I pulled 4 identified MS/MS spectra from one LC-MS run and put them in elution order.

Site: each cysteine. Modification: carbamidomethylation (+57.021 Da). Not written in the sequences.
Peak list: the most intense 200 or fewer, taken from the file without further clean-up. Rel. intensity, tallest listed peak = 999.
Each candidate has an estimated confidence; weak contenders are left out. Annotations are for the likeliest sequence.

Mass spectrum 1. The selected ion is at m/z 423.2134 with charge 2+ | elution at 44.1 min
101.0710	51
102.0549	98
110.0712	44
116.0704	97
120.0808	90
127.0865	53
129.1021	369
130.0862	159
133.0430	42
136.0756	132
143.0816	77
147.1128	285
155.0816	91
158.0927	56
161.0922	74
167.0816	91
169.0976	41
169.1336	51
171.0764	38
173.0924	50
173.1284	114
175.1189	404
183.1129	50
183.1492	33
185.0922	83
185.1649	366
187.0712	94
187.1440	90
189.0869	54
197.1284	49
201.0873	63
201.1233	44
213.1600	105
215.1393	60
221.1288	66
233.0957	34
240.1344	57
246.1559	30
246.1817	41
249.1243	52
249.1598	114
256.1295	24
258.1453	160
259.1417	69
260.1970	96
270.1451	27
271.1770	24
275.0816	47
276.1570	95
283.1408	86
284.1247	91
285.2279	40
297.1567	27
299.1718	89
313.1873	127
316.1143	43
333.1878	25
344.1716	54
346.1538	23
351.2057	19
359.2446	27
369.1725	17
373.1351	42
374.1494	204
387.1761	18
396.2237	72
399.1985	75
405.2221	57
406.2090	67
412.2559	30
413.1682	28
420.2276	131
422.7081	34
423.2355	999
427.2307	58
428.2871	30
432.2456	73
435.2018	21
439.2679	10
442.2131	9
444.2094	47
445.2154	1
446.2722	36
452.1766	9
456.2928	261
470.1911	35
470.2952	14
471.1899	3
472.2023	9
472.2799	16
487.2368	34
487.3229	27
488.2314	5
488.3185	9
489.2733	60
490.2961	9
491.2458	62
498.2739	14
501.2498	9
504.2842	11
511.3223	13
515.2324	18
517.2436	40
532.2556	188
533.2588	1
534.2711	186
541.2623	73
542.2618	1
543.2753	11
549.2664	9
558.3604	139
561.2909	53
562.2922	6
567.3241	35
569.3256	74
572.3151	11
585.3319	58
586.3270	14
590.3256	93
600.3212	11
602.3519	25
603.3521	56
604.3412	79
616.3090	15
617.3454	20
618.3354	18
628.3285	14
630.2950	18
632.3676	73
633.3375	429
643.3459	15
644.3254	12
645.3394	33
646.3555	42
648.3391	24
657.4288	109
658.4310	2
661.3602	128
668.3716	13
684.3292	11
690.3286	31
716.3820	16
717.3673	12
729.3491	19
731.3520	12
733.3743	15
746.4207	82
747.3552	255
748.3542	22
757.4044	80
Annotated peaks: 175.1189 is y1, 456.2928 is y4, 102.0549 is a1, 585.3319 is y5, 158.0927 is y1-NH3, 567.3241 is y5-H2O, 233.0957 is a2, 246.1559 is y2, 716.3820 is y6, 439.2679 is y4-NH3
Candidate sequences:
1. EMEPLAR: good

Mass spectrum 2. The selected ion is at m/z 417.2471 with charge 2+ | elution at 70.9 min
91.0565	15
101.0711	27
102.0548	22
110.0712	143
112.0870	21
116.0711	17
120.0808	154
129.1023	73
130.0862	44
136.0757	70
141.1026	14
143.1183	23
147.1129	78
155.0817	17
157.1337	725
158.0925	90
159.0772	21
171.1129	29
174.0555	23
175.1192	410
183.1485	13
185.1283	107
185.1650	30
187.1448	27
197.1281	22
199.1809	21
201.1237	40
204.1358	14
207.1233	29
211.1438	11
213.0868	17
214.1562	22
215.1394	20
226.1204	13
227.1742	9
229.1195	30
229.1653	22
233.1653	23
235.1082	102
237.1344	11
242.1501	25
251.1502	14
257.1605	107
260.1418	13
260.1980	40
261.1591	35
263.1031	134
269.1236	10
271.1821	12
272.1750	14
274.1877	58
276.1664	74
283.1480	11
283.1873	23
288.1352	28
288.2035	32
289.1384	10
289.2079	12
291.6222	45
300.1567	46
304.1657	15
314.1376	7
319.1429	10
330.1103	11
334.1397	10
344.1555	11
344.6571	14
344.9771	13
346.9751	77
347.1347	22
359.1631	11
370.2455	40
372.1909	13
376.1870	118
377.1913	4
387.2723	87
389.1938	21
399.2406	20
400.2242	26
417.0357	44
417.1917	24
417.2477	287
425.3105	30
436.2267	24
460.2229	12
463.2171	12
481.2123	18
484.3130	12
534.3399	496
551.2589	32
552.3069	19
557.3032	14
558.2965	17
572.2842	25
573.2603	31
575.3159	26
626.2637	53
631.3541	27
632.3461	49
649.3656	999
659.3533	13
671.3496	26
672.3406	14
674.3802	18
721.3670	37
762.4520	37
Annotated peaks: 649.3656 is y5, 157.1337 is a2, 534.3399 is y4, 175.1192 is y1, 417.2477 is parent++, 120.0808 is imm. F, 263.1031 is internal-DF, 376.1870 is internal-IDF, 257.1605 is y2-NH3, 185.1283 is b2, 235.1082 is internal-DF-CO, 158.0925 is y1-NH3, 387.2723 is y3, 274.1877 is y2, 632.3461 is y5-NH3, 300.1567 is b3, 201.1237 is internal-ID-CO, 370.2455 is y3-NH3, 762.4520 is y6, 261.1591 is internal-FI, 229.1195 is internal-ID, 631.3541 is y5-H2O, 233.1653 is internal-FI-CO, 112.0870 is imm. R-NH3, 377.1913 is internal-IDF 13C
Candidate sequences:
1. AIDFIVR: firm

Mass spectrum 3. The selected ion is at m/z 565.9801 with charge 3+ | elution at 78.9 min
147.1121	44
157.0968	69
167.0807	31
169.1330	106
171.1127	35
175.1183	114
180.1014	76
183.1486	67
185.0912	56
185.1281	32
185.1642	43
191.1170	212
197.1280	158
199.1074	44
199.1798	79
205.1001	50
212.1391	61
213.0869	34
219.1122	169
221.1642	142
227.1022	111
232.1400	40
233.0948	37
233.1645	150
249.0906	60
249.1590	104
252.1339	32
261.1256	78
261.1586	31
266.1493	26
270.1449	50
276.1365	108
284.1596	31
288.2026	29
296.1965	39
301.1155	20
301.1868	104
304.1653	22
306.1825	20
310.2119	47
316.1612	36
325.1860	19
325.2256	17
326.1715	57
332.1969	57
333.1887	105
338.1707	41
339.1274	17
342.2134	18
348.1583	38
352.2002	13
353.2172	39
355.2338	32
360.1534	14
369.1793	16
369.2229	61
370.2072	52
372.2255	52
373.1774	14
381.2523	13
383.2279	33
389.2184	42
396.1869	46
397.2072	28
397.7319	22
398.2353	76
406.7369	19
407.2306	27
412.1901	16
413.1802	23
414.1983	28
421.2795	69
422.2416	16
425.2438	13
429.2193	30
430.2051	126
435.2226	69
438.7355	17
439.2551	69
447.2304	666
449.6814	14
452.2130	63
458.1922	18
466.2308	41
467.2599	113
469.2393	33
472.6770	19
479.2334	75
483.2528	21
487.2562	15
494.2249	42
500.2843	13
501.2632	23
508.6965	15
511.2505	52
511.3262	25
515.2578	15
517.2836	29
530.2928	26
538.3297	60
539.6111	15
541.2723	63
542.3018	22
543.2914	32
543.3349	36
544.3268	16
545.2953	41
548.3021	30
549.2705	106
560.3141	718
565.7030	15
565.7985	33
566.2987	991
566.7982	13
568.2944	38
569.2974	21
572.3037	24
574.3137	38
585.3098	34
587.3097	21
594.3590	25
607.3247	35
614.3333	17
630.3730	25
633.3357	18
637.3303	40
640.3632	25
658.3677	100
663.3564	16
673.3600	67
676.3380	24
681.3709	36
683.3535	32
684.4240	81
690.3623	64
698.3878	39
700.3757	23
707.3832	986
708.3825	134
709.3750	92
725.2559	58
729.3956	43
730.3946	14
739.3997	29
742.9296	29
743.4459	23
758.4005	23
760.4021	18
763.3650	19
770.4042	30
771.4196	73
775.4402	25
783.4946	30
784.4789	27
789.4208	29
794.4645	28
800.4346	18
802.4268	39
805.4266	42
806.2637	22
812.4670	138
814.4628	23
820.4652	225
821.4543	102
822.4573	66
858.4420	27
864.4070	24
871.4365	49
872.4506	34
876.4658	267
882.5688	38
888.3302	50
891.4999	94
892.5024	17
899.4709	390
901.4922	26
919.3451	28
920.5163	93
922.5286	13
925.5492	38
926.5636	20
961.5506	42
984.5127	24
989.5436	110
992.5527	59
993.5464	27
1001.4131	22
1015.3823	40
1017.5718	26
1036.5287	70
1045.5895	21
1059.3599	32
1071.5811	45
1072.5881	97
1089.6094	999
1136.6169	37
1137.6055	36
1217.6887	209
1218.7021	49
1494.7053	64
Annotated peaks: 1089.6094 is y10, 707.3832 is y6, 560.3141 is y5, 447.2304 is y4, 876.4658 is b8, 820.4652 is y7, 191.1170 is a2, 1217.6887 is y11, 219.1122 is b2, 233.1645 is internal-IF-CO, 812.4670 is b8-CH4SO, 708.3825 is y6 13C, 430.2051 is y4-NH3, 175.1183 is y1, 989.5436 is b9, 276.1365 is internal-M[+15.9949]K, 333.1887 is y3, 1072.5881 is y10-NH3, 891.4999 is y8, 261.1256 is internal-LM[+15.9949], 479.2334 is b4, 690.3623 is y6-NH3, 992.5527 is y9, 332.1969 is b3, 270.1449 is internal-PTA, 1218.7021 is y11 13C, 1071.5811 is y10-H2O, 199.1074 is internal-PT, 961.5506 is a9, 389.2184 is internal-LM[+15.9949]K, 805.4266 is b7, 232.1400 is y2, 925.5492 is b9-CH4SO, 1136.6169 is b10, 316.1612 is y3-NH3, 171.1127 is internal-PT-CO, 607.3247 is b5, 383.2279 is internal-PTAI, 252.1339 is internal-PTA-H2O, 543.2914 is y5-NH3, 185.1281 is internal-AL, 261.1586 is internal-IF, 429.2193 is y4-H2O, 530.2928 is internal-PTAIF, 542.3018 is y5-H2O, 304.1653 is b5++, 438.7355 is b8++, 892.5024 is y8 13C
Candidate sequences:
1. FALM[+15.9949]KPTAIFINTGR: firm

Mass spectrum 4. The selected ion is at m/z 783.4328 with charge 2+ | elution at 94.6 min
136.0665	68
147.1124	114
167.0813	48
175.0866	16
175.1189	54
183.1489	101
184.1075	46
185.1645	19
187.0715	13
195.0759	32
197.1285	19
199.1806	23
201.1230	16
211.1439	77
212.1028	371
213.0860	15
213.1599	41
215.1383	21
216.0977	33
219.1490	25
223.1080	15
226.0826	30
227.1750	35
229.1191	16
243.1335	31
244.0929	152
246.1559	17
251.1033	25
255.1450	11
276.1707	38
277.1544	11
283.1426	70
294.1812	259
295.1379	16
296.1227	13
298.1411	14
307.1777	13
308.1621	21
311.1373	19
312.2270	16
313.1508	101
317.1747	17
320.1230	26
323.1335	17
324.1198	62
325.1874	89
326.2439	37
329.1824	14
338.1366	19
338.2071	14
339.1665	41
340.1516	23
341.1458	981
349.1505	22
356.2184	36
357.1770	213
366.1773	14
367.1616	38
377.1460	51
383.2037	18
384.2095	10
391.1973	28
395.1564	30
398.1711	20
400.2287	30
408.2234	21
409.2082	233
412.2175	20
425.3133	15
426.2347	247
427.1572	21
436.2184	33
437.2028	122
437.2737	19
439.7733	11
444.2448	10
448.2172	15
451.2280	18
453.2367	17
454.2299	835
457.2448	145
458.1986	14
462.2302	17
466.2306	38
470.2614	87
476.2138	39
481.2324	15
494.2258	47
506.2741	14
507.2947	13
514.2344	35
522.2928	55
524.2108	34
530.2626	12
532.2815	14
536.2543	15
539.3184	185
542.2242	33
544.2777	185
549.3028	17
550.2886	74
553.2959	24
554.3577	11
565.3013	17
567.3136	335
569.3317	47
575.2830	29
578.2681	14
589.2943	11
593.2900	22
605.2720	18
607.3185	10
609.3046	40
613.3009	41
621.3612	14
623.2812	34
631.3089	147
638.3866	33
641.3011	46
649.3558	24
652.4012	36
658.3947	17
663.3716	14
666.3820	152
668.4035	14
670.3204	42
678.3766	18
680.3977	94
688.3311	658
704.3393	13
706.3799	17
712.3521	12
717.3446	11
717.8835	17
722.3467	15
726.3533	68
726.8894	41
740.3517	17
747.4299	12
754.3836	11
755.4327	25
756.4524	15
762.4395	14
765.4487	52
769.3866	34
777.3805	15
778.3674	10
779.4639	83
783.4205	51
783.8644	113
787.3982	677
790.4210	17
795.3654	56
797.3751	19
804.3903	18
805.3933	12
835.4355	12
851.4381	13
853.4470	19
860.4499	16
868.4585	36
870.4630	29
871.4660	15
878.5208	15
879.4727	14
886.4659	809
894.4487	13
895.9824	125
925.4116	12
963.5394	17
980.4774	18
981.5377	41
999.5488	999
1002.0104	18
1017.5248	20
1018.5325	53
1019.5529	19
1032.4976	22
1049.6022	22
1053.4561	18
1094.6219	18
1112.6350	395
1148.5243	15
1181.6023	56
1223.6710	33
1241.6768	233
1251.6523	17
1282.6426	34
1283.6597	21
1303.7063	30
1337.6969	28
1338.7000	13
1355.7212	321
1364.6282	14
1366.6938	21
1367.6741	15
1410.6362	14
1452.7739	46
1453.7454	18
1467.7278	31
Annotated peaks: 999.5488 is y9, 341.1458 is internal-PNE, 454.2299 is b4, 886.4659 is y8, 787.3982 is y7, 688.3311 is y6, 1112.6350 is y10, 212.1028 is internal-PN, 567.3136 is b5, 1355.7212 is y12, 294.1812 is y2, 426.2347 is a4, 1241.6768 is y11, 357.1770 is internal-NEI, 539.3184 is a5, 544.2777 is y4, 666.3820 is internal-PNEIIV, 244.0929 is internal-NE, 631.3089 is y5, 457.2448 is y3, 437.2028 is b4-NH3, 147.1124 is y1, 183.1489 is a2, 680.3977 is b6, 325.1874 is b3, 470.2614 is internal-NEII, 779.4639 is b7, 211.1439 is b2, 550.2886 is b5-NH3, 283.1426 is internal-YF-CO, 1452.7739 is y13, 184.1075 is internal-PN-CO, 670.3204 is y6-H2O, 726.8894 is y13++, 613.3009 is y5-H2O, 981.5377 is y9-H2O, 339.1665 is internal-NEI-H2O, 213.1599 is internal-IV, 276.1707 is y2-H2O, 326.2439 is internal-IIV, 356.2184 is internal-EII, 652.4012 is a6, 868.4585 is y8-H2O, 227.1750 is internal-II, 769.3866 is y7-H2O, 436.2184 is b4-H2O, 216.0977 is internal-NE-CO, 1223.6710 is y11-H2O, 243.1335 is internal-EI, 226.0826 is internal-NE-H2O, 395.1564 is internal-GSSY, 320.1230 is internal-SSY-H2O, 251.1033 is internal-SY, 199.1806 is internal-II-CO, 215.1383 is internal-EI-CO, 308.1621 is b3-NH3, 398.1711 is internal-SYF, 311.1373 is internal-YF, 185.1645 is internal-IV-CO, 338.1366 is internal-SSY, 1094.6219 is y10-H2O, 323.1335 is internal-PNE-H2O, 549.3028 is b5-H2O, 717.8835 is y13-H2O++, 312.2270 is internal-IVV, 223.1080 is internal-SY-CO, 425.3133 is internal-IIVV, 338.2071 is internal-EII-H2O, 663.3716 is b6-NH3, 762.4395 is b7-NH3, 307.1777 is b3-H2O, 277.1544 is y2-NH3
Candidate sequences:
1. IPNEIIVVGSSYFK: firm

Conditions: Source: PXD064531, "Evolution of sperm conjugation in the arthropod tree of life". Protein cleavage by trypsin. Which instrument? Orbitrap Fusion Lumos.